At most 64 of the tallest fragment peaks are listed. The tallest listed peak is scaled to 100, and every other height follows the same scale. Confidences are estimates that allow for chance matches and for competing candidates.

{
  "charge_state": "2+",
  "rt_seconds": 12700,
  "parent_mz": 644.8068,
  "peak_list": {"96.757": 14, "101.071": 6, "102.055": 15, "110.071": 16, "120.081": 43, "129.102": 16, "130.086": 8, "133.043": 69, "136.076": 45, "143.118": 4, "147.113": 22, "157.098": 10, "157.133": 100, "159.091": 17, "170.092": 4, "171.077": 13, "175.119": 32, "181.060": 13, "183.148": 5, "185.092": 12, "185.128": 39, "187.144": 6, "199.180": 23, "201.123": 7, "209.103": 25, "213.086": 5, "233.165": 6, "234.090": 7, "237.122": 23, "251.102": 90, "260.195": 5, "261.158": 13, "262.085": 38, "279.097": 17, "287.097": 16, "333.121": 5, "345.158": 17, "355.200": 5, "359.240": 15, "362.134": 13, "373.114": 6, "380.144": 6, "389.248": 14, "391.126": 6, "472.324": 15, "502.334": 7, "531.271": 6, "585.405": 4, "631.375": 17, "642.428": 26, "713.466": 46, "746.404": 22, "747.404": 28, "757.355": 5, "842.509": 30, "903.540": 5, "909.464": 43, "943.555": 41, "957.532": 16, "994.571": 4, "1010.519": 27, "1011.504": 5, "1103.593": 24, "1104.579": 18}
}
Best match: DYTYDELLTR
ID confidence: secure
Mods: none | Mass error: +0.6 ppm | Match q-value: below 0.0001 | Protein match: Eukaryotic translation initiation factor 2 subunit 2 (TRIADDRAFT_23922, B3RV91) | Residues: 17-26 | Neutral mass: 1287.599 Da | Order taken from the database: D1-Y2, L8-T9
What each peak is: 102.055 is immonium E, 136.076 is immonium Y, 175.119 is y1, 251.102 is a2, 279.097 is b2, 362.134 is b3-H2O, 380.144 is b3, 389.248 is y3, 502.334 is y4, 631.375 is y5, 746.404 is y6, 909.464 is y7, 1010.519 is y8
Further peaks fit a co-eluting peptide: AIC(+57.02)TEAGLLALR, 2+, precursor 644.36. Ions: 185.128 is b2, 345.158 is b3, 359.240 is y3, 472.324 is y4, 585.405 is y5, 642.428 is y6, 713.466 is y7, 842.509 is y8, 943.555 is y9, 1103.593 is y10

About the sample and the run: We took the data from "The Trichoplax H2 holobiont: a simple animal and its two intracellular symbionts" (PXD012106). Sample source (organism): Trichoplax sp. H2. Sample details: material: whole animals. The proteins had been digested by trypsin. Acquisition details: instrument Q Exactive, fragmentation HCD.